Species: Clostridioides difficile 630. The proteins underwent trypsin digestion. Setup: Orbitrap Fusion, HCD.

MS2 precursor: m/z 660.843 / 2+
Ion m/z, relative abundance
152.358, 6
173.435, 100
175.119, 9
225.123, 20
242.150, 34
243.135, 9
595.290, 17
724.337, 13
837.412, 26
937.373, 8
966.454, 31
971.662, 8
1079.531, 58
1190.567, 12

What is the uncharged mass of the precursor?
1319.671 Da, from (m/z − 1.00728) × 2.

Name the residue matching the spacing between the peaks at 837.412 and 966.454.
That is a gap of 129.042, so it matches glutamate (E) (residue mass 129.043).

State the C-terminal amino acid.
R, arginine.

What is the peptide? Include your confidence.
IQIELEQYER (prob. 99%)

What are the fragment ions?
* 175.12 = y1
* 225.12 = b2-NH3
* 242.15 = b2
* 243.14 = int. IE
* 595.29 = y4
* 837.41 = y6
* 966.45 = y7
* 1079.53 = y8
* 1190.57 = y9-NH3

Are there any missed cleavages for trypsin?
None present.